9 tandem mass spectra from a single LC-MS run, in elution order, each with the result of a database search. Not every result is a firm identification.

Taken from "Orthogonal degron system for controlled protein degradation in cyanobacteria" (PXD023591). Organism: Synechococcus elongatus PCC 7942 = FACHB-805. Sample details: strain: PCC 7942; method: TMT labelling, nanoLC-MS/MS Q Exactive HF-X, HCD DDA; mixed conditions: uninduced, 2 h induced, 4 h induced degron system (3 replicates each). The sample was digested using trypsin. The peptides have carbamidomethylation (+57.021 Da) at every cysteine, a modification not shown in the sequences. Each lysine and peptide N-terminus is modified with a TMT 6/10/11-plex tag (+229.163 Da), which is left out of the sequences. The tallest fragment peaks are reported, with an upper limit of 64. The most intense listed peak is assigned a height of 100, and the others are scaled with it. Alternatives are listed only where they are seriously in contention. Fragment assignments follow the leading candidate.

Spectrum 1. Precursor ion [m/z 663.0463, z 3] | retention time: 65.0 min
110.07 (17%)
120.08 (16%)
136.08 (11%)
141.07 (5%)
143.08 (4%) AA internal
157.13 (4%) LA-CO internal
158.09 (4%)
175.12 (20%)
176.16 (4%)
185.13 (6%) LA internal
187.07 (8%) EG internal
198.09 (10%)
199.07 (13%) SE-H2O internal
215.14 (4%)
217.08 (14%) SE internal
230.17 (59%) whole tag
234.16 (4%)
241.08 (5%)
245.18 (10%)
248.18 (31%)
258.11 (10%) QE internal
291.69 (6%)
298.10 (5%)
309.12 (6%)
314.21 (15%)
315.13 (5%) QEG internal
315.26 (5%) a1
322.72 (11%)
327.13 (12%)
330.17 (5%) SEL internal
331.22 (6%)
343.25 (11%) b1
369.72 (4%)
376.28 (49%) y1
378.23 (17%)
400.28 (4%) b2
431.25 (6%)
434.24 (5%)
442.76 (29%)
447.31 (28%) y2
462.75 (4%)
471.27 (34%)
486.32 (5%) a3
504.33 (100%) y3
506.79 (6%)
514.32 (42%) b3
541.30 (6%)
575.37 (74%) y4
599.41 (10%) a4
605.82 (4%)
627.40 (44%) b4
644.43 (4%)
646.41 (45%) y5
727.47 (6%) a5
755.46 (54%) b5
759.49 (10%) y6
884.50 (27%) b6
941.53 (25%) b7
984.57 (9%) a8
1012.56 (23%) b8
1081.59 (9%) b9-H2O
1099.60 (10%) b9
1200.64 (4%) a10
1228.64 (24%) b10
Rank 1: LGNLQEGASELAAGAK - confident, 99%
Chemical formula: C80[13C]8H149N21[15N]2O28 | Order taken from the database: none

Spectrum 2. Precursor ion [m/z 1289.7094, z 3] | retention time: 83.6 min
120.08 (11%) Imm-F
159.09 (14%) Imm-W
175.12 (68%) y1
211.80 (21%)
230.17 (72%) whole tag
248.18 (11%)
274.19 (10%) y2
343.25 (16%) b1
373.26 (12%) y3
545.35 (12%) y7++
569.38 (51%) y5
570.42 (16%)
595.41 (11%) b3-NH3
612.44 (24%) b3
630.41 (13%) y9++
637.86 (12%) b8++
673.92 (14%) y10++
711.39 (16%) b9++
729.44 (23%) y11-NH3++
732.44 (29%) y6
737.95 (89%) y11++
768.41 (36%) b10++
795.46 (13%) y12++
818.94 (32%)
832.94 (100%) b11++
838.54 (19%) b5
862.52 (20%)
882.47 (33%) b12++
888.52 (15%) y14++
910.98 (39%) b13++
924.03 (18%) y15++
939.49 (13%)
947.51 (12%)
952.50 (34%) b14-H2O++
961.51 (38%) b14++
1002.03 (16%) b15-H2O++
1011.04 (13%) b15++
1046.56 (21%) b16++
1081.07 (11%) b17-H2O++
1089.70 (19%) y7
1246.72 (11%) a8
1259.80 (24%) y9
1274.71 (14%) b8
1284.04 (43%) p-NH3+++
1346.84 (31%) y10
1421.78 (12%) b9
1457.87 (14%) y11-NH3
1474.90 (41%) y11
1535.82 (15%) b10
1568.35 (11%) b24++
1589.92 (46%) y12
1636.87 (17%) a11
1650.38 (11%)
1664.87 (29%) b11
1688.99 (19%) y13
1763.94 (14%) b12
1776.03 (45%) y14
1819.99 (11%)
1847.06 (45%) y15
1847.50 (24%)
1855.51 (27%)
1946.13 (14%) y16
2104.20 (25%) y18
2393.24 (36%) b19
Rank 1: ILRPESYWFNEVGTVASVDQSGIKYPVVVR - confident, 99%
Chemical formula: C173[13C]8H282N42[15N]2O49 | Protein: Photosystem I reaction center subunit IV (psaE, Q31NL7) | Protein's organism: Synechococcus elongatus | Order taken from the database: L2-R3, P4-E5, S6-W8, G22-I23, P26-V27

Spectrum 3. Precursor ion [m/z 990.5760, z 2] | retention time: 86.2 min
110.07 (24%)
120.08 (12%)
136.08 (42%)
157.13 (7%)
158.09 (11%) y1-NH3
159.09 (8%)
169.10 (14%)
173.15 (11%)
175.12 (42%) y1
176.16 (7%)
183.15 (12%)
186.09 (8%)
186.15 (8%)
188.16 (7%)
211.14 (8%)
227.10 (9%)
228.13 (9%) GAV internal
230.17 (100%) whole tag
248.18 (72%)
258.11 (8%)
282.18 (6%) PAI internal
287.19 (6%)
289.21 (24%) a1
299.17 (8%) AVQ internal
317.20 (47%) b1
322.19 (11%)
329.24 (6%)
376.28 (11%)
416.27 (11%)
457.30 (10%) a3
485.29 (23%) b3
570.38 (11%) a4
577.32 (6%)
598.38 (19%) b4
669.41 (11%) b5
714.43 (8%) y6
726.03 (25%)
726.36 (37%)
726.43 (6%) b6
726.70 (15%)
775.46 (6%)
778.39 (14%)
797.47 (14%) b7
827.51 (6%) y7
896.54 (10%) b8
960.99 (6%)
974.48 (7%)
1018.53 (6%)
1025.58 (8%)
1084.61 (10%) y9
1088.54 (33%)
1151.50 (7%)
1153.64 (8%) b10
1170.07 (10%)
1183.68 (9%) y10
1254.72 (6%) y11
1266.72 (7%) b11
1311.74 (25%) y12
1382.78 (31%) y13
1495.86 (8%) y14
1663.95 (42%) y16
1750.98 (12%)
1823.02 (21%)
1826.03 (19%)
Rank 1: SPAIAGAVQEILIQANR - confident, 99%
Chemical formula: C84[13C]4H151N24[15N]O26 | Order taken from the database: P2-A3, Q9-E10, L12-N16

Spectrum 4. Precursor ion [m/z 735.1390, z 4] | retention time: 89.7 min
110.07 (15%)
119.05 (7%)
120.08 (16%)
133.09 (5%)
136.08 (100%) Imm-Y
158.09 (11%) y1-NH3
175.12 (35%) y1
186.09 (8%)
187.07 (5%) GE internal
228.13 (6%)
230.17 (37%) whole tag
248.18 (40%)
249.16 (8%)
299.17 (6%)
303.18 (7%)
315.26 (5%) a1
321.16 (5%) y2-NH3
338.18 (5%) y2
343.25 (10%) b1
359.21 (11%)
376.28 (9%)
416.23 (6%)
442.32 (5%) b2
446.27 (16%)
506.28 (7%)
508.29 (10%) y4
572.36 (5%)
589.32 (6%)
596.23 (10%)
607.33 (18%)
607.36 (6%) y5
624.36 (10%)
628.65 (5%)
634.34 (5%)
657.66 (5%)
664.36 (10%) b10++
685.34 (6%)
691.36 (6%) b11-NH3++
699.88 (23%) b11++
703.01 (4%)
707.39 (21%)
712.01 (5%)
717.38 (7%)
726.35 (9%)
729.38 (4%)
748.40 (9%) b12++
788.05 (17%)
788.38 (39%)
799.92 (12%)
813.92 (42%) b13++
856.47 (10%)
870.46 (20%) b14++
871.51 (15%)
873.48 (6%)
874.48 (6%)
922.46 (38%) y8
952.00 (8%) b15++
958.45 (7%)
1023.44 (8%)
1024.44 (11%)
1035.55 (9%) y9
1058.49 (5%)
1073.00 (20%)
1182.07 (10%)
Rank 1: IVIGEGERDEAPMLYIGEEVGIYR - confident, 99%
Chemical formula: C128[13C]4H210N31[15N]O41S | Protein: D-fructose 1,6-bisphosphatase class 2/sedoheptulose 1,7-bisphosphatase (Synpcc7942_0505, Q31QY2) | Protein's organism: Synechococcus elongatus | Order taken from the database: I3-E10, G17-E19, G21-I22

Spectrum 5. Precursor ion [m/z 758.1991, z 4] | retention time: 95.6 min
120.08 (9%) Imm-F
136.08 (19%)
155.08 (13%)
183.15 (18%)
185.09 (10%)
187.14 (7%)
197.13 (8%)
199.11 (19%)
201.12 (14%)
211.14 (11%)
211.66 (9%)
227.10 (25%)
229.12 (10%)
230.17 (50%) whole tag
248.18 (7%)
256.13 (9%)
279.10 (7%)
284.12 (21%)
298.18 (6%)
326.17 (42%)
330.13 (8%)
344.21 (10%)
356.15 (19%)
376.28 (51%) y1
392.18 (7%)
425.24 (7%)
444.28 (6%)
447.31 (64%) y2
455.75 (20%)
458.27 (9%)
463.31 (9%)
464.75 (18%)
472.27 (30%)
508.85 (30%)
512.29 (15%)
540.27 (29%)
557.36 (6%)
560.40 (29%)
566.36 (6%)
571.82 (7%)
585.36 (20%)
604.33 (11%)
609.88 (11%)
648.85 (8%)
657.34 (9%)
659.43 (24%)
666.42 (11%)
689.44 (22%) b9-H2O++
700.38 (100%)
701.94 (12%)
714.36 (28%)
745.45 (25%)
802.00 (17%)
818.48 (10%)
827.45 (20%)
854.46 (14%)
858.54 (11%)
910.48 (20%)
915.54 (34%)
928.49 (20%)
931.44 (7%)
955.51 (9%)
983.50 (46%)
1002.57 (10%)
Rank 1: LVGKPEAEIDRFVDQRAAEAK - tentative, 60%; something else - tentative, 40%
Probable second peptide in the scan: NQIDPGEPLDVDIYDLSPEELAK, charge 4, m/z 757.90; its peaks: b2 472.27, y3 560.40, b3 585.36, b4 700.38, y5 818.48, b6 854.46, y6 915.54, b7 983.50, y7 1002.57

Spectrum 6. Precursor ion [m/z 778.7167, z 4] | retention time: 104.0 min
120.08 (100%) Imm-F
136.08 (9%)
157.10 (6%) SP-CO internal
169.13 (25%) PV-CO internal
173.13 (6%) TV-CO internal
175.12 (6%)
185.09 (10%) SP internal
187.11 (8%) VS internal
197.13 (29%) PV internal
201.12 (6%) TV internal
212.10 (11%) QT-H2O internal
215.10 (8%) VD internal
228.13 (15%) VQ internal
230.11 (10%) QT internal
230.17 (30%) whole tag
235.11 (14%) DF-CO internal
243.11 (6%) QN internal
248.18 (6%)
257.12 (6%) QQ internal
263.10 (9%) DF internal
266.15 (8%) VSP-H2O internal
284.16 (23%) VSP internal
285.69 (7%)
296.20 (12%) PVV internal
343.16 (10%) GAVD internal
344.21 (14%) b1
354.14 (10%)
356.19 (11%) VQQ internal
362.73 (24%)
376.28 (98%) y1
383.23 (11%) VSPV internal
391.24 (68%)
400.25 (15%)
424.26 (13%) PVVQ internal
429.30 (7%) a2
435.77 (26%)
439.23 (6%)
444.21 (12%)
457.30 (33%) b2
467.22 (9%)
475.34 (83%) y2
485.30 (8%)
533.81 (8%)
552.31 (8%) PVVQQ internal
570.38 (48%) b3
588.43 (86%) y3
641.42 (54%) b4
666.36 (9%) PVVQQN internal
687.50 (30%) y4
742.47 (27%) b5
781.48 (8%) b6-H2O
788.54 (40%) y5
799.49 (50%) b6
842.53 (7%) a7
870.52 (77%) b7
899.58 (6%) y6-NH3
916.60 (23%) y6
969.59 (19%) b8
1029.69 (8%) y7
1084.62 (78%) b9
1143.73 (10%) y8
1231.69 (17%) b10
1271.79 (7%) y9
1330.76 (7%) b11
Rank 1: NILATGAVDFVSPVVQQNLQTVLVK - fairly confident, 90%
Chemical formula: C136[13C]8H241N33[15N]2O40 | Protein: Secretion protein HlyD (Synpcc7942_2368, Q31KM1) | Protein's organism: Synechococcus elongatus | Order taken from the database: S12-Q16

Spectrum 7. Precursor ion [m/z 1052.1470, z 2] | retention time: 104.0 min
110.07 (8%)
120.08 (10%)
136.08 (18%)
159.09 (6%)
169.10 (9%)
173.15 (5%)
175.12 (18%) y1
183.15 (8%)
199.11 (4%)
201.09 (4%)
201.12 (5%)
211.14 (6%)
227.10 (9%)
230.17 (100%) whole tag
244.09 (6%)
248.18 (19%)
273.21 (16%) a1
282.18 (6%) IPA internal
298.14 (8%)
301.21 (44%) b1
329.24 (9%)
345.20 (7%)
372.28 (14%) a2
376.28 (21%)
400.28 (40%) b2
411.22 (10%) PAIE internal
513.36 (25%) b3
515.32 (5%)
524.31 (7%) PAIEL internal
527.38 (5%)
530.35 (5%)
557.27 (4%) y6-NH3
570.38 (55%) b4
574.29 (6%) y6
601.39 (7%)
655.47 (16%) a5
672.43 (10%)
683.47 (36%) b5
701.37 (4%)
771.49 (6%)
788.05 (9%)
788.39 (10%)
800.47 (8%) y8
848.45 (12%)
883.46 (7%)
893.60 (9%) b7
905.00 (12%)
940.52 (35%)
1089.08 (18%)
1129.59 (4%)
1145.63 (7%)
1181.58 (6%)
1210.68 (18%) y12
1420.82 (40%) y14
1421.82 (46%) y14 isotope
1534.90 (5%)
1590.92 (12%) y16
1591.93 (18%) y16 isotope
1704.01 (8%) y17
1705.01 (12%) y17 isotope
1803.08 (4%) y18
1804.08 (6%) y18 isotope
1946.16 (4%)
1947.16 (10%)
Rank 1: AVLGLPIPAIELLGPSASR - confident, 99%
Chemical formula: C94[13C]4H168N23[15N]O26 | Protein: Formate-dependent phosphoribosylglycinamide formyltransferase (purT, Q31QP9) | Protein's organism: Synechococcus elongatus | Order taken from the database: P6-I7, P8-E11, G14-S18

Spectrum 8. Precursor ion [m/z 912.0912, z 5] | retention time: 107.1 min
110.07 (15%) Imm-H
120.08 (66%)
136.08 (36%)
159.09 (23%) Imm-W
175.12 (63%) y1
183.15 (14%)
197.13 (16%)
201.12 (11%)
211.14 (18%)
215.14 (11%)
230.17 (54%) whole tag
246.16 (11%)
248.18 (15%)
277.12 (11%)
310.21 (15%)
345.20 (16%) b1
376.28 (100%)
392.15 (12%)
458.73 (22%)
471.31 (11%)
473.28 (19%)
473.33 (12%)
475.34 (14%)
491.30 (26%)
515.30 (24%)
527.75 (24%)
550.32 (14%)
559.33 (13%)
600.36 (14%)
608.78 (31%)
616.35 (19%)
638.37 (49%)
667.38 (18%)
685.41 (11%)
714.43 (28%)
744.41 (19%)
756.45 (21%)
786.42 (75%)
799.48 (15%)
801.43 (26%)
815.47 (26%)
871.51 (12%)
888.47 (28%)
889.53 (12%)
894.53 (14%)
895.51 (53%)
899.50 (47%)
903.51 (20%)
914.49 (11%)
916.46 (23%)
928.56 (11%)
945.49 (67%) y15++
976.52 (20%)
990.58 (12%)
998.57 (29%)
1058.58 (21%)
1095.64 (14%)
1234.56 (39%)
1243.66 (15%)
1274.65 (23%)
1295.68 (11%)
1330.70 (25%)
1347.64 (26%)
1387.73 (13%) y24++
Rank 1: DWTEPEALQLEQIADTLALGRSLDQQNQLLQQQLQHR - tentative, 40%; something else - tentative, 60%
Probable second peptide in the scan: NGITQGDCSAIISELGSYFDK, charge 3, m/z 911.80; its peaks: y1 376.28, y2 491.30, y3 638.37, y4 801.43, y5 888.47, y7 1058.58, y9 1274.65

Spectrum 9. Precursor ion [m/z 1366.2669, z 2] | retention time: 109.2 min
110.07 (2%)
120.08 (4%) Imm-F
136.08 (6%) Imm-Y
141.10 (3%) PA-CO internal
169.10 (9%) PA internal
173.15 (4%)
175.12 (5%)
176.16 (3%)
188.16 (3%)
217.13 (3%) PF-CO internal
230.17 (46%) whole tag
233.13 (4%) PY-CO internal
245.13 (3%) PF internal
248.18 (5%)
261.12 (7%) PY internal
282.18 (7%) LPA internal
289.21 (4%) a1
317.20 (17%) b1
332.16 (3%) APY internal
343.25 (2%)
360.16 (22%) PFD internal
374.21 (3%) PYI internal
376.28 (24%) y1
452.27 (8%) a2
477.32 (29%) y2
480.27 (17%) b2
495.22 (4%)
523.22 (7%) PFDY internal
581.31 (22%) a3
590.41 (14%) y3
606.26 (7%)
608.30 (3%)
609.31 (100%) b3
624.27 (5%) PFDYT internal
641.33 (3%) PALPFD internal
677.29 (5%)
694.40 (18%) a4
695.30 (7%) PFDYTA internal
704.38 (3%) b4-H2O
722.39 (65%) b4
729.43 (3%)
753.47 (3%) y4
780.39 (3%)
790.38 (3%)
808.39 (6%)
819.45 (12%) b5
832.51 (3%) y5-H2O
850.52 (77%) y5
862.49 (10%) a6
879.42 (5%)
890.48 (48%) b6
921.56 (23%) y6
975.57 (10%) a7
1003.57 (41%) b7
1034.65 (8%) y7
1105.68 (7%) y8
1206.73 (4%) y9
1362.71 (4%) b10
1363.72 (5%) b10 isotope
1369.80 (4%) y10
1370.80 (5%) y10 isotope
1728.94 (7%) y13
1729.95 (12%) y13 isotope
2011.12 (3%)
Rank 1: SYELPALPFDYTALAPYITK - fairly confident, 90%
Chemical formula: C126[13C]8H201N23[15N]2O35 | Order taken from the database: P8-D10